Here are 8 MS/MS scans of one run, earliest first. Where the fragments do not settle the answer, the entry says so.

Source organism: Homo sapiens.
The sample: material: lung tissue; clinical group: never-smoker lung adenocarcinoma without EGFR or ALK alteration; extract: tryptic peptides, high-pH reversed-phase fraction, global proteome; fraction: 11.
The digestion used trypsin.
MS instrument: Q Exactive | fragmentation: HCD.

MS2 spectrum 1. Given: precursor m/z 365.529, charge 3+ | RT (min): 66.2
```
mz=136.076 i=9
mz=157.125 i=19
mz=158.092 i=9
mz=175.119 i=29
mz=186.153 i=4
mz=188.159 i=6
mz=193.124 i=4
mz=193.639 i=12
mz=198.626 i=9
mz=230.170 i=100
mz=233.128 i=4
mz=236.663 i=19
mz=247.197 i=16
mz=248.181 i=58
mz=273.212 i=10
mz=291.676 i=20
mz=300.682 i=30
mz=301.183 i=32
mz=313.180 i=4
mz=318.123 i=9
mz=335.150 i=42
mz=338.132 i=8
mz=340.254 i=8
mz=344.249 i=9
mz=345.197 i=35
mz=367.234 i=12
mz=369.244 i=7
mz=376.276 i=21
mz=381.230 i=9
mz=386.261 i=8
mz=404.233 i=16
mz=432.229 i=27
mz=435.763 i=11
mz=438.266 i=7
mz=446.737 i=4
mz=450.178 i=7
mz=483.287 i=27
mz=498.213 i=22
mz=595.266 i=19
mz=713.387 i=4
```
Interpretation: not identified

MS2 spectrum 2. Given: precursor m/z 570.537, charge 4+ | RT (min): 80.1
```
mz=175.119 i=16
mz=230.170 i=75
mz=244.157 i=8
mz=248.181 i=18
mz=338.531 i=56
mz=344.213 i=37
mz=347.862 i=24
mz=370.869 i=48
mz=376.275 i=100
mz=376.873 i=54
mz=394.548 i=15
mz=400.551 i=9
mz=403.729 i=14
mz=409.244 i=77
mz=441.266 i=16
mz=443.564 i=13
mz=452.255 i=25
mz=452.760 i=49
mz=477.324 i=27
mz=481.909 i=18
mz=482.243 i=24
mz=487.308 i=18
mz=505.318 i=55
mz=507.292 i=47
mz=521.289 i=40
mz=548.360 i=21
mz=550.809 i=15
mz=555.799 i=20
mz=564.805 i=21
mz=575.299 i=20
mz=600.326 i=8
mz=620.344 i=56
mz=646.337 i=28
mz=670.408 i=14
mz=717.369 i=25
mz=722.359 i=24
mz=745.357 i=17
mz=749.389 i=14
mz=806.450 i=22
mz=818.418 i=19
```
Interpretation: (+229.16)-K(+229.16)DDSHSAEDSEDEK(+229.16) (confidence 99%)
From protein: Nuclear ubiquitous casein and cyclin-dependent kinase substrate 1 (NUCKS1, Q9H1E3)
Location: 70-83
Residues whose order the peaks leave open: K1-D3
Peak annotations: 376.275: y1 +K(+229.16); 505.318: y2 +E; 620.344: y3 +D; 749.389: y4 +E; 409.244: b3^2+ +(+229.16)-K(+229.16)DD; 452.760: b4^2+ +S; 521.289: b5^2+ +H; 347.862: b5^3+; 564.805: b6^2+ +S; 376.873: b6^3+; 600.326: b7^2+ +A; 400.551: b7^3+; 443.564: b8^3+ +E; 722.359: b9^2+ +D; 481.909: b9^3+; 487.308: y2-18; 244.157: y2-18^2+; 555.799: b6-18^2+; 230.170: tag ion; 482.243: b9^3+ iso1

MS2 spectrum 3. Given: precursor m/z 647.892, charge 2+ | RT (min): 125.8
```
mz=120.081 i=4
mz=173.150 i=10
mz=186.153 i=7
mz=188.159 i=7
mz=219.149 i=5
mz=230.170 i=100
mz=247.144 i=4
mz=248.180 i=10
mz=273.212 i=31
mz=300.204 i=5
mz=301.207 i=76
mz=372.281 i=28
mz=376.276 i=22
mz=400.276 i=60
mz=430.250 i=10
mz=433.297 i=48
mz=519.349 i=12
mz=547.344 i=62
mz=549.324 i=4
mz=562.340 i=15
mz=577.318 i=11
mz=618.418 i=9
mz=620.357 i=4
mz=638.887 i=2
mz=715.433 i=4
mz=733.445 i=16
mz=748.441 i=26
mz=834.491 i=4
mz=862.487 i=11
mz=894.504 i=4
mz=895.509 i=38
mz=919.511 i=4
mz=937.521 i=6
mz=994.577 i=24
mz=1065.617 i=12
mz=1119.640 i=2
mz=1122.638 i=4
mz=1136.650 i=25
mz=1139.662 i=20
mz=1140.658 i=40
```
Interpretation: (+229.16)-AVFVSEGK(+229.16) (confidence 99%)
From protein: Coronin-1A (CORO1A, P31146)
Location: 226-233
Residues whose order the peaks leave open: V4-S5
Peak annotations: 376.276: y1 +K(+229.16); 433.297: y2 +G; 562.340: y3 +E; 748.441: y5 +VS; 895.509: y6 +F; 994.577: y7 +V; 301.207: b1 +(+229.16)-A; 400.276: b2 +V; 547.344: b3 +F; 733.445: b5 +VS; 862.487: b6 +E; 919.511: b7 +G; 715.433: b5-18; 273.212: a1; 372.281: a2; 519.349: a3; 834.491: a6; 638.887: precursor-18^2+; 219.149: VF-28 internal; 247.144: VF internal; 120.081: F immonium; 230.170: tag ion

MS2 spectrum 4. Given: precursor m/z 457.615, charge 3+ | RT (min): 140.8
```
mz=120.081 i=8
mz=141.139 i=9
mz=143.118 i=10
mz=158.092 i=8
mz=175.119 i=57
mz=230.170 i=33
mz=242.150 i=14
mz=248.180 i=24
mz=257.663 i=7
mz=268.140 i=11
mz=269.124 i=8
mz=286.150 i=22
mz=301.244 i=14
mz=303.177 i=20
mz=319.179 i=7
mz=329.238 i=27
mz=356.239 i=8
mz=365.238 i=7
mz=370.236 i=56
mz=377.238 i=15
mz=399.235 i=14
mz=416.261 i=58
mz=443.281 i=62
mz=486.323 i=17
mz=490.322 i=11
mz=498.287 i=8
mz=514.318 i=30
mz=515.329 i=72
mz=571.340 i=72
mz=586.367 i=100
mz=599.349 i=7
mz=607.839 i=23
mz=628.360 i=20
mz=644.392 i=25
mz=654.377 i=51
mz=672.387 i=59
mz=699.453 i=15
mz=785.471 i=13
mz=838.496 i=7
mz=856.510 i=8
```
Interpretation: (+229.16)-VNAGTLAVLQR (confidence 99%)
From protein: von Willebrand factor A domain-containing protein 8 (VWA8, A3KMH1)
Location: 519-529
Residues whose order the peaks leave open: none
Peak annotations: 175.119: y1 +R; 303.177: y2 +Q; 416.261: y3 +L; 515.329: y4 +V; 586.367: y5 +A; 699.453: y6 +L; 329.238: b1 +(+229.16)-V; 443.281: b2 +N; 514.318: b3 +A; 571.340: b4 +G; 672.387: b5 +T; 785.471: b6 +L; 856.510: b7 +A; 158.092: y1-17; 286.150: y2-17; 399.235: y3-17; 654.377: b5-18; 838.496: b7-18; 301.244: a1; 486.323: a3; 644.392: a5; 242.150: LQ internal; 230.170: tag ion

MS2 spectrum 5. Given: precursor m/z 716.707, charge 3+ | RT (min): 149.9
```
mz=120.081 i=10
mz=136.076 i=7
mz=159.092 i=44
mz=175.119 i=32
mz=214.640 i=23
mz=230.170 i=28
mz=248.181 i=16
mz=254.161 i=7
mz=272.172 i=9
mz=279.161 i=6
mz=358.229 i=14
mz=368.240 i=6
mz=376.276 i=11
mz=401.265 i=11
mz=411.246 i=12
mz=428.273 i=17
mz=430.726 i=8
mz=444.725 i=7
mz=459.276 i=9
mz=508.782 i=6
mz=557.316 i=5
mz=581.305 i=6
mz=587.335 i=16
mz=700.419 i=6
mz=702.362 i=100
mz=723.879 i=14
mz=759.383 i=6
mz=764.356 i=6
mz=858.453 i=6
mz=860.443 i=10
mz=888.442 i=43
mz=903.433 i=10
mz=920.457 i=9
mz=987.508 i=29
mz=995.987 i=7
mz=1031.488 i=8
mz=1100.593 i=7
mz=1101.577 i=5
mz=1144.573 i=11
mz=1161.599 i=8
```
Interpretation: (+229.16)-QTQDWVLQSFEEPRR (confidence 99%)
From protein: Cingulin (CGN, Q9P2M7)
Location: 268-282
Residues whose order the peaks leave open: S9-E11, P13-R14
Peak annotations: 175.119: y1 +R; 428.273: y3 +PR; 214.640: y3^2+; 557.316: y4 +E; 279.161: y4^2+; 920.457: y7 +SFE; 1161.599: y9 +LQ; 581.305: y9^2+; 723.879: y11^2+ +WV; 358.229: b1 +(+229.16)-Q; 459.276: b2 +T; 587.335: b3 +Q; 702.362: b4 +D; 888.442: b5 +W; 987.508: b6 +V; 1100.593: b7 +L; 411.246: y3-17; 903.433: y7-17; 1031.488: y8-17; 1144.573: y9-17; 860.443: a5; 254.161: PR internal; 120.081: F immonium; 159.092: W immonium; 230.170: tag ion

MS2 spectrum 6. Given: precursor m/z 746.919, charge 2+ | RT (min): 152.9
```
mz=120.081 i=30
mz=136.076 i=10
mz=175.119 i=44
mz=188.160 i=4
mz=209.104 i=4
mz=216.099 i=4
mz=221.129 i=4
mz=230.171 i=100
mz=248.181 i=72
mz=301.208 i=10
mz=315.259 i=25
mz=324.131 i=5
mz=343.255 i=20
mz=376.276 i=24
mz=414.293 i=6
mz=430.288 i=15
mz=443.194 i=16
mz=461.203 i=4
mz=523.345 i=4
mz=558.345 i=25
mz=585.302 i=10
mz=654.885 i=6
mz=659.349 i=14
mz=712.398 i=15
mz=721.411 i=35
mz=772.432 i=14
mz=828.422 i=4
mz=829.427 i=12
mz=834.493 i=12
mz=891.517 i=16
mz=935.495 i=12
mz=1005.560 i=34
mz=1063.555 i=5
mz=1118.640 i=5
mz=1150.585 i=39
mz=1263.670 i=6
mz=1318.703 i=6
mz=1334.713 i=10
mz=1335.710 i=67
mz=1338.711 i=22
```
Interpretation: (+229.16)-LSQYLGNIAER (confidence 99%)
From protein: Collagen alpha-5(VI) chain (COL6A5, A8TX70)
Location: 1374-1384
Residues whose order the peaks leave open: A9-E10
Peak annotations: 175.119: y1 +R; 659.349: y6; 772.432: y7 +L; 935.495: y8 +Y; 1063.555: y9 +Q; 1150.585: y10 +S; 343.255: b1 +(+229.16)-L; 430.288: b2 +S; 558.345: b3 +Q; 721.411: b4 +Y; 834.493: b5 +L; 891.517: b6 +G; 1005.560: b7 +N; 1118.640: b8 +I; 585.302: y5-17; 315.259: a1; 216.099: SQ internal; 136.076: Y immonium; 230.171: tag ion

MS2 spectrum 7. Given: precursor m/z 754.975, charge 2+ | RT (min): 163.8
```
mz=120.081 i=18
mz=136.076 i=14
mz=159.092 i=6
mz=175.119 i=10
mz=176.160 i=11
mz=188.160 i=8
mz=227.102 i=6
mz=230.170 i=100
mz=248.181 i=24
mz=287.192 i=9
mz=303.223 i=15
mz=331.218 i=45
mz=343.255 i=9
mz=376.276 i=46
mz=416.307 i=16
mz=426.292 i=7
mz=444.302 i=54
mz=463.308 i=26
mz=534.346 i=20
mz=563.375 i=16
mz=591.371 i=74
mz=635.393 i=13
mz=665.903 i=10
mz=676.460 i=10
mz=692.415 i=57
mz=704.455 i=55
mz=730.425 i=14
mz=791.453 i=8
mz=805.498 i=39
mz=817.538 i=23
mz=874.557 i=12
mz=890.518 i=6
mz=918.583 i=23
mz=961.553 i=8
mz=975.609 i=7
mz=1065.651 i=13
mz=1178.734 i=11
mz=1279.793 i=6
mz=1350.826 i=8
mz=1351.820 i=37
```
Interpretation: (+229.16)-TLFLLGTASK(+229.16) (confidence 99%)
From protein: UDP-GlcNAc:betaGal beta-1,3-N-acetylglucosaminyltransferase 7 (B3GNT7, Q8NFL0)
Location: 173-182
Residues whose order the peaks leave open: none
Peak annotations: 376.276: y1 +K(+229.16); 463.308: y2 +S; 534.346: y3 +A; 635.393: y4 +T; 692.415: y5 +G; 805.498: y6 +L; 918.583: y7 +L; 1065.651: y8 +F; 1178.734: y9 +L; 331.218: b1 +(+229.16)-T; 444.302: b2 +L; 591.371: b3 +F; 704.455: b4 +L; 817.538: b5 +L; 874.557: b6 +G; 975.609: b7 +T; 426.292: b2-18; 303.223: a1; 416.307: a2; 563.375: a3; 676.460: a4; 120.081: F immonium; 230.170: tag ion

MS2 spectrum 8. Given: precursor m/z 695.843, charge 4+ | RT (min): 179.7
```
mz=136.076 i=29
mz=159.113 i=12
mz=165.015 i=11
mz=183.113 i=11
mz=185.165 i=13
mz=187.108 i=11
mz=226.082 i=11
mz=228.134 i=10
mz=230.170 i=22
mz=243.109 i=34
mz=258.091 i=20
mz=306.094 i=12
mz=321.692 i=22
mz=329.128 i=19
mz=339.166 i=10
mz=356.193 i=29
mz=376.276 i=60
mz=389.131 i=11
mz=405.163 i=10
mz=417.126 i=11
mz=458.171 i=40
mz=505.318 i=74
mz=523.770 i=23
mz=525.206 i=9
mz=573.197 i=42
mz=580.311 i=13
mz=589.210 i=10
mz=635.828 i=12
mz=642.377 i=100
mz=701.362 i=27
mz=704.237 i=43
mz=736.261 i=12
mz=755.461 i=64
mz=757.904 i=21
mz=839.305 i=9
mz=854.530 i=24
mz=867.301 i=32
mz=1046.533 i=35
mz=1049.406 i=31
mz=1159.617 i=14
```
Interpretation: unidentified